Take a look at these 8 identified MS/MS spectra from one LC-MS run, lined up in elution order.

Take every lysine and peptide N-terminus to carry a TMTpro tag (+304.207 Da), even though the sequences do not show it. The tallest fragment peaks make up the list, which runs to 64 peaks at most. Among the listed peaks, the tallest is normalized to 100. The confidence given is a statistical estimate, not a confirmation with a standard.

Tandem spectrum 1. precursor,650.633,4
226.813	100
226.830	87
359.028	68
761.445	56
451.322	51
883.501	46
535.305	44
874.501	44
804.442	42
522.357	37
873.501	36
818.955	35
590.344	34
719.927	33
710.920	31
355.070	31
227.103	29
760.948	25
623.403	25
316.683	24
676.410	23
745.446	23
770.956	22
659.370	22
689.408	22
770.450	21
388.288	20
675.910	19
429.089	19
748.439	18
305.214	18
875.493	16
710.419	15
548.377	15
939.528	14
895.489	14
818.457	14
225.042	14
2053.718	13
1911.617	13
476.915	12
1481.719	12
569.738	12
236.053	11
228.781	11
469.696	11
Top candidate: DGLVDVDEKGIQVTAK [0.99]
Modifications: only the fixed ones
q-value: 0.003
Neutral mass: 2598.503 Da
Labelled peaks:
226.813	100 ?
226.830	87 ?
359.028	68 ?
761.445	56 ?
451.322	51 y1
883.501	46 ?
535.305	44 ?
874.501	44 ?
804.442	42 b5
522.357	37 y2
873.501	36 ?
818.955	35 b10²⁺
590.344	34 b3
719.927	33 ?
710.920	31 ?
355.070	31 ?
227.103	29 ?
760.948	25 ?
623.403	25 y3
316.683	24 ?
676.410	23 ?
745.446	23 ?
770.956	22 ?
659.370	22 ?
689.408	22 b4
770.450	21 ?
388.288	20 ?
675.910	19 ?
429.089	19 ?
748.439	18 ?
305.214	18 cleaved tag
875.493	16 b11²⁺
710.419	15 ?
548.377	15 ?
939.528	14 b12²⁺
895.489	14 ?
818.457	14 ?
225.042	14 ?
2053.718	13 ?
1911.617	13 ?
476.915	12 ?
1481.719	12 ?
569.738	12 ?
236.053	11 ?
228.781	11 ?
469.696	11 ?

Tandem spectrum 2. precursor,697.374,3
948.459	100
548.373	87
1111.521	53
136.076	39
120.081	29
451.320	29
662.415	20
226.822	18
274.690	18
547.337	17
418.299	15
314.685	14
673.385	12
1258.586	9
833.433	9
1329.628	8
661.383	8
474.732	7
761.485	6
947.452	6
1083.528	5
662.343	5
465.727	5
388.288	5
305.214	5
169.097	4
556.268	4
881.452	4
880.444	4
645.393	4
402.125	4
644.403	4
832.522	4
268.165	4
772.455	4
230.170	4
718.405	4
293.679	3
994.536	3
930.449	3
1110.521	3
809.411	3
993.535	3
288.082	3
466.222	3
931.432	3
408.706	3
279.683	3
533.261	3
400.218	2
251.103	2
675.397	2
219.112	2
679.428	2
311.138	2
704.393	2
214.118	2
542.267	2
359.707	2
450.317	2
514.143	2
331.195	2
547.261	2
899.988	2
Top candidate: LENGDDYFAVNPK [0.99]
Modifications: only the fixed ones
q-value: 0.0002
Neutral mass: 2089.100 Da
Labelled peaks:
948.459	100 b6
548.373	87 y2
1111.521	53 b7
136.076	39 immonium Y
120.081	29 immonium F
451.320	29 y1
662.415	20 y3
226.822	18 ?
274.690	18 y2²⁺
547.337	17 b2
418.299	15 b1
314.685	14 ?
673.385	12 ?
1258.586	9 b8
833.433	9 b5
1329.628	8 b9
661.383	8 b3
474.732	7 ?
761.485	6 y4
947.452	6 ?
1083.528	5 a7
662.343	5 ?
465.727	5 ?
388.288	5 ?
305.214	5 cleaved tag
169.097	4 ?
556.268	4 ?
881.452	4 ?
880.444	4 ?
645.393	4 y3-NH3
402.125	4 internal-NGDD
644.403	4 y3-H2O
832.522	4 y5
268.165	4 ?
772.455	4 ?
230.170	4 ?
718.405	4 b4
293.679	3 ?
994.536	3 ?
930.449	3 b6-H2O
1110.521	3 ?
809.411	3 ?
993.535	3 ?
288.082	3 internal-GDD
466.222	3 ?
931.432	3 b6-NH3
408.706	3 ?
279.683	3 ?
533.261	3 ?
400.218	2 ?
251.103	2 ?
675.397	2 ?
219.112	2 internal-FA
679.428	2 ?
311.138	2 internal-YF
704.393	2 ?
214.118	2 internal-VN
542.267	2 ?
359.707	2 ?
450.317	2 ?
514.143	2 ?
331.195	2 ?
547.261	2 ?
899.988	2 ?

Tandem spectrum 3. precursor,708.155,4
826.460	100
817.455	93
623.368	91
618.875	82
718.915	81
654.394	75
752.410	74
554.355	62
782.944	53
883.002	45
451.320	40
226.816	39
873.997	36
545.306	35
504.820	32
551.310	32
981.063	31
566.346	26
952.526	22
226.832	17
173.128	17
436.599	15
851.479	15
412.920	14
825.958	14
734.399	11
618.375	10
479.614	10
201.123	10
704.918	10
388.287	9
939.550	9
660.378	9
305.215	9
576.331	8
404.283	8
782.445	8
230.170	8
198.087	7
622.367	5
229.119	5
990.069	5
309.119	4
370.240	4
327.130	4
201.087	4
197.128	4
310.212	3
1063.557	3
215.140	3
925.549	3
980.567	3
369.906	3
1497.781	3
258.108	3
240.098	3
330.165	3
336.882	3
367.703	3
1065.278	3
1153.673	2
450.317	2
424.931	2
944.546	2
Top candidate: VGDKVEAEQSLITVEGDK [0.99]
Modifications: only the fixed ones
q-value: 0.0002
Neutral mass: 2828.591 Da
Labelled peaks:
826.460	100 b10²⁺
817.455	93 b10-H2O²⁺
623.368	91 y3
618.875	82 b6²⁺
718.915	81 b8²⁺
654.394	75 b7²⁺
752.410	74 y4
554.355	62 b5²⁺
782.944	53 b9²⁺
883.002	45 b11²⁺
451.320	40 y1
226.816	39 ?
873.997	36 b11-H2O²⁺
545.306	35 ?
504.820	32 b4²⁺
551.310	32 ?
981.063	31 b13-H2O²⁺
566.346	26 y2
952.526	22 y6
226.832	17 ?
173.128	17 internal-SL-CO
436.599	15 ?
851.479	15 y5
412.920	14 ?
825.958	14 ?
734.399	11 y4-H2O
618.375	10 ?
479.614	10 ?
201.123	10 internal-SL
704.918	10 ?
388.287	9 ?
939.550	9 b12²⁺
660.378	9 ?
305.215	9 cleaved tag
576.331	8 b3
404.283	8 b1
782.445	8 ?
230.170	8 ?
198.087	7 ?
622.367	5 ?
229.119	5 internal-VE
990.069	5 b13²⁺
309.119	4 ?
370.240	4 ?
327.130	4 ?
201.087	4 internal-EA
197.128	4 internal-IT-H2O
310.212	3 ?
1063.557	3 ?
215.140	3 internal-IT
925.549	3 ?
980.567	3 ?
369.906	3 ?
1497.781	3 ?
258.108	3 internal-EQ
240.098	3 internal-EQ-H2O
330.165	3 internal-TVE
336.882	3 ?
367.703	3 y4-H2O²⁺
1065.278	3 ?
1153.673	2 ?
450.317	2 ?
424.931	2 ?
944.546	2 ?

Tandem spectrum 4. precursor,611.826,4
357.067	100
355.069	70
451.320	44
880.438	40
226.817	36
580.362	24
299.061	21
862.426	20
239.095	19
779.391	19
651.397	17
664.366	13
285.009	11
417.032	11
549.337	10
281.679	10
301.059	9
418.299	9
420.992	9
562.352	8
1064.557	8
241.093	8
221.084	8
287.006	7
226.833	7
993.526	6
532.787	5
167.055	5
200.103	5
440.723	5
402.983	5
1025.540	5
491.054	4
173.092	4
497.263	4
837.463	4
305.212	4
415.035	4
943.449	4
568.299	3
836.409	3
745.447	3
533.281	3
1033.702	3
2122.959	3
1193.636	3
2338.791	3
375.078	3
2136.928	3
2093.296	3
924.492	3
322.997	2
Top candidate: LMDDTIAQVQTSGEAEK [0.99]
Modifications: only the fixed ones
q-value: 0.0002
Neutral mass: 2443.275 Da
Labelled peaks:
357.067	100 ?
355.069	70 ?
451.320	44 y1
880.438	40 b5
226.817	36 ?
580.362	24 y2
299.061	21 ?
862.426	20 b5-H2O
239.095	19 ?
779.391	19 b4
651.397	17 y3
664.366	13 b3
285.009	11 ?
417.032	11 ?
549.337	10 b2
281.679	10 y2-H2O²⁺
301.059	9 ?
418.299	9 b1
420.992	9 ?
562.352	8 y2-H2O
1064.557	8 b7
241.093	8 ?
221.084	8 ?
287.006	7 ?
226.833	7 ?
993.526	6 b6
532.787	5 ?
167.055	5 ?
200.103	5 ?
440.723	5 ?
402.983	5 ?
1025.540	5 y7
491.054	4 ?
173.092	4 ?
497.263	4 ?
837.463	4 y5
305.212	4 cleaved tag
415.035	4 ?
943.449	4 ?
568.299	3 y8-H2O²⁺
836.409	3 ?
745.447	3 ?
533.281	3 ?
1033.702	3 ?
2122.959	3 ?
1193.636	3 ?
2338.791	3 ?
375.078	3 ?
2136.928	3 ?
2093.296	3 ?
924.492	3 y6
322.997	2 ?

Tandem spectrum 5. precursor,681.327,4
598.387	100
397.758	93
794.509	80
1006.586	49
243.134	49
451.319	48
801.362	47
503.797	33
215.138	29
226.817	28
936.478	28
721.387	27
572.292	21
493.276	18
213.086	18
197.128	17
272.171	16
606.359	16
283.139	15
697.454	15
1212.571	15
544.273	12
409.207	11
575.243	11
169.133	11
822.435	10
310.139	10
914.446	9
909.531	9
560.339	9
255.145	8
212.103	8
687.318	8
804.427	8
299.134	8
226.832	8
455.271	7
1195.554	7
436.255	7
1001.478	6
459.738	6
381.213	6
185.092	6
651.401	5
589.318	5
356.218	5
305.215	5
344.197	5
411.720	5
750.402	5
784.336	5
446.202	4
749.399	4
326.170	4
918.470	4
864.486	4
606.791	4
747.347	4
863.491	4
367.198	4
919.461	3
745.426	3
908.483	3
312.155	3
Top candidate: MGIDTNPANYEPNSINDNWPR [0.99]
Modifications: only the fixed ones
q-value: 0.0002
Neutral mass: 2721.279 Da
Labelled peaks:
598.387	100 ?
397.758	93 ?
794.509	80 ?
1006.586	49 ?
243.134	49 ?
451.319	48 ?
801.362	47 y6
503.797	33 ?
215.138	29 ?
226.817	28 ?
936.478	28 b6
721.387	27 b4
572.292	21 y4
493.276	18 b2
213.086	18 ?
197.128	17 ?
272.171	16 y2
606.359	16 b3
283.139	15 internal-NPA
697.454	15 ?
1212.571	15 y10
544.273	12 ?
409.207	11 ?
575.243	11 internal-PANYE
169.133	11 ?
822.435	10 b5
310.139	10 ?
914.446	9 y7
909.531	9 ?
560.339	9 ?
255.145	8 y2-NH3
212.103	8 ?
687.318	8 y5
804.427	8 b5-H2O
299.134	8 internal-PNS
226.832	8 ?
455.271	7 ?
1195.554	7 y10-NH3
436.255	7 b1
1001.478	6 y8
459.738	6 ?
381.213	6 ?
185.092	6 ?
651.401	5 ?
589.318	5 ?
356.218	5 ?
305.215	5 cleaved tag
344.197	5 ?
411.720	5 ?
750.402	5 ?
784.336	5 y6-NH3
446.202	4 internal-PANY
749.399	4 ?
326.170	4 ?
918.470	4 b6-H2O
864.486	4 ?
606.791	4 y10²⁺
747.347	4 ?
863.491	4 ?
367.198	4 ?
919.461	3 ?
745.426	3 ?
908.483	3 a6
312.155	3 ?

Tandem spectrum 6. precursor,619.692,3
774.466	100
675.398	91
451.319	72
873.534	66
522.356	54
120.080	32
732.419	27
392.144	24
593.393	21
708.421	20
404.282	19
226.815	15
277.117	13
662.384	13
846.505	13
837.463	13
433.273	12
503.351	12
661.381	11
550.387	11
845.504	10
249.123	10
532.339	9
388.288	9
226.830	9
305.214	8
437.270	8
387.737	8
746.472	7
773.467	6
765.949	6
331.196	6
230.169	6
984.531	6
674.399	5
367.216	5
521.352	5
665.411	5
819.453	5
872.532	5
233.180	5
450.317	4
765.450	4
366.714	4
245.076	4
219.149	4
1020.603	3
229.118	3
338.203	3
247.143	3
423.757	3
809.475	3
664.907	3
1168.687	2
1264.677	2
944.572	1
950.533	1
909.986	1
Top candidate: VVGDVVFEDAAK [0.99]
Modifications: only the fixed ones
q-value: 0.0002
Neutral mass: 1856.054 Da
Labelled peaks:
774.466	100 b5
675.398	91 b4
451.319	72 y1
873.534	66 b6
522.356	54 y2
120.080	32 immonium F
732.419	27 ?
392.144	24 internal-FED
593.393	21 y3
708.421	20 y4
404.282	19 b1
226.815	15 ?
277.117	13 internal-FE
662.384	13 ?
846.505	13 ?
837.463	13 y5
433.273	12 ?
503.351	12 b2
661.381	11 ?
550.387	11 ?
845.504	10 ?
249.123	10 internal-FE-CO
532.339	9 ?
388.288	9 ?
226.830	9 ?
305.214	8 cleaved tag
437.270	8 ?
387.737	8 ?
746.472	7 a5
773.467	6 ?
765.949	6 ?
331.196	6 ?
230.169	6 ?
984.531	6 y6
674.399	5 ?
367.216	5 ?
521.352	5 ?
665.411	5 ?
819.453	5 y5-H2O
872.532	5 ?
233.180	5 ?
450.317	4 ?
765.450	4 ?
366.714	4 ?
245.076	4 internal-ED
219.149	4 internal-VF-CO
1020.603	3 b7
229.118	3 ?
338.203	3 ?
247.143	3 internal-VF
423.757	3 ?
809.475	3 ?
664.907	3 ?
1168.687	2 ?
1264.677	2 b9
944.572	1 ?
950.533	1 ?
909.986	1 ?
Probable co-eluting peptide: QVEALVEASKEEVK/4 at m/z 618.62, with 532.339 (b2); 550.387 (y2); 661.381 (b3); 732.419 (b4); 845.504 (b5); 944.572 (b6)

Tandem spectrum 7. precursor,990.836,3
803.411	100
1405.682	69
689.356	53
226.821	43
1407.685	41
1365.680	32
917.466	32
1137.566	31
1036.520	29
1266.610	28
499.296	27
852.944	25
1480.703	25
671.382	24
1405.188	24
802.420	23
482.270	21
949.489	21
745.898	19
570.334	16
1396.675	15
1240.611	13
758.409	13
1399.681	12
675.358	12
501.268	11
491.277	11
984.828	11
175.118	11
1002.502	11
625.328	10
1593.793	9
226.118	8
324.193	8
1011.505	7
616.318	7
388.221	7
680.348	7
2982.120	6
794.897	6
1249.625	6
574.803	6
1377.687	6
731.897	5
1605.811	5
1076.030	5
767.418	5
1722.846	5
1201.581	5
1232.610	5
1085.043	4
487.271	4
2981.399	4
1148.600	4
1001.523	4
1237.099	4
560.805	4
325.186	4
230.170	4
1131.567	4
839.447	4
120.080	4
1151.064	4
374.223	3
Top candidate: ADRQPEFTQIDVETSFMTAPQVR [0.99]
Modifications: only the fixed ones
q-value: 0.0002
Neutral mass: 2969.486 Da
Labelled peaks:
803.411	100 b11²⁺
1405.682	69 ?
689.356	53 b9²⁺
226.821	43 ?
1407.685	41 ?
1365.680	32 y12
917.466	32 b13²⁺
1137.566	31 y10
1036.520	29 y9
1266.610	28 y11
499.296	27 y4
852.944	25 b12²⁺
1480.703	25 y13
671.382	24 y6
1405.188	24 ?
802.420	23 y7
482.270	21 y4-NH3
949.489	21 y8
745.898	19 b10²⁺
570.334	16 y5
1396.675	15 ?
1240.611	13 y21²⁺
758.409	13 b4-NH3
1399.681	12 ?
675.358	12 ?
501.268	11 b6²⁺
491.277	11 b2
984.828	11 p-H2O³⁺
175.118	11 y1
1002.502	11 b15-H2O²⁺
625.328	10 b8²⁺
1593.793	9 y14
226.118	8 internal-QP
324.193	8 b3²⁺
1011.505	7 b15²⁺
616.318	7 b8-H2O²⁺
388.221	7 b4²⁺
680.348	7 b9-H2O²⁺
2982.120	6 ?
794.897	6 b11-NH3²⁺
1249.625	6 ?
574.803	6 b7²⁺
1377.687	6 ?
731.897	5 ?
1605.811	5 b11
1076.030	5 b16-H2O²⁺
767.418	5 ?
1722.846	5 ?
1201.581	5 ?
1232.610	5 b8-NH3
1085.043	4 b16²⁺
487.271	4 ?
2981.399	4 ?
1148.600	4 b7
1001.523	4 b6
1237.099	4 ?
560.805	4 ?
325.186	4 internal-PQV
230.170	4 ?
1131.567	4 b7-NH3
839.447	4 ?
120.080	4 immonium F
1151.064	4 ?
374.223	3 ?

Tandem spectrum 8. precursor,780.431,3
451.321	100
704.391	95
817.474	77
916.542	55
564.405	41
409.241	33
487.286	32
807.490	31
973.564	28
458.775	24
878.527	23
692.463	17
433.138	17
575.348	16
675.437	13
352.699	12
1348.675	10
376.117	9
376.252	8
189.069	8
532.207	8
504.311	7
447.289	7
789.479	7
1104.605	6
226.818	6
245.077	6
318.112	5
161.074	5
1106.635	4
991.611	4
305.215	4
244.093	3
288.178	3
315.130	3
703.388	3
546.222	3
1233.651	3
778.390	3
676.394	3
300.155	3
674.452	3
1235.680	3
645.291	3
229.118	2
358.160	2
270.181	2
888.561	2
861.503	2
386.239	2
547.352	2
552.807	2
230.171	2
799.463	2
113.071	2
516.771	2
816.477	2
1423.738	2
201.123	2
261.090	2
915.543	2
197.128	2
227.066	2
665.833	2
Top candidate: AAGAELVGMEDLADQIK [0.99]
Modifications: only the fixed ones
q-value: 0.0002
Neutral mass: 2338.271 Da
Labelled peaks:
451.321	100 y1
704.391	95 b5
817.474	77 b6
916.542	55 b7
564.405	41 y2
409.241	33 ?
487.286	32 ?
807.490	31 y4
973.564	28 b8
458.775	24 ?
878.527	23 y5
692.463	17 y3
433.138	17 internal-GMED
575.348	16 b4
675.437	13 y3-NH3
352.699	12 ?
1348.675	10 b11
376.117	9 internal-MED
376.252	8 b1
189.069	8 internal-GM
532.207	8 ?
504.311	7 b3
447.289	7 b2
789.479	7 y4-H2O
1104.605	6 b9
226.818	6 ?
245.077	6 internal-ED
318.112	5 internal-GME
161.074	5 internal-GM-CO
1106.635	4 y7
991.611	4 y6
305.215	4 cleaved tag
244.093	3 internal-DQ
288.178	3 ?
315.130	3 internal-ADQ
703.388	3 ?
546.222	3 ?
1233.651	3 b10
778.390	3 ?
676.394	3 a5
300.155	3 internal-DLA
674.452	3 y3-H2O
1235.680	3 y8
645.291	3 ?
229.118	2 internal-DL
358.160	2 internal-EDL
270.181	2 internal-LVG
888.561	2 ?
861.503	2 y5-NH3
386.239	2 ?
547.352	2 a4
552.807	2 ?
230.171	2 ?
799.463	2 b6-H2O
113.071	2 ?
516.771	2 ?
816.477	2 ?
1423.738	2 y10
201.123	2 internal-DL-CO
261.090	2 internal-ME
915.543	2 ?
197.128	2 ?
227.066	2 internal-ED-H2O
665.833	2 ?

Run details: The digestion used trypsin. The peptides were measured on Orbitrap Fusion Lumos.